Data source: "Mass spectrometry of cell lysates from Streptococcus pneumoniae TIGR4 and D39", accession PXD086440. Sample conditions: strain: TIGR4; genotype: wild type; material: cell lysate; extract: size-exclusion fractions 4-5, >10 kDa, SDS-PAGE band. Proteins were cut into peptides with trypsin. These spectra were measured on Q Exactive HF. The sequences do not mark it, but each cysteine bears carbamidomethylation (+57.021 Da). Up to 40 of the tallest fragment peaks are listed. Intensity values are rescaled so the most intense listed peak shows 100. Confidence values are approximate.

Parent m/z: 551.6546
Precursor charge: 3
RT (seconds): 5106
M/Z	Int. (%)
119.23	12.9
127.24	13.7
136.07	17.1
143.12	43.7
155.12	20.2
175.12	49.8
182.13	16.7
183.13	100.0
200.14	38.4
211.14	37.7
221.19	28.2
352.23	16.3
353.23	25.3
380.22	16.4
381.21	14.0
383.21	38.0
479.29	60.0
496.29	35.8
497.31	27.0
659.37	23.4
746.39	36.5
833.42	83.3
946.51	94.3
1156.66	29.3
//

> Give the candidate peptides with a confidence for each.
QVGIVPILSSYIAHR - 0.99

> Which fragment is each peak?
y8 at 946.51, y7 at 833.42, b5-H2O at 479.29, y1 at 175.12, a2 at 200.14, y3 at 383.21, int PI at 211.14, y6 at 746.39, b5 at 497.31, imm. Y at 136.07, b4-H2O at 380.22

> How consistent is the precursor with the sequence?
theoretical_mz=551.6543; error=+0.6 ppm.

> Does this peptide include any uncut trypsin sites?
No.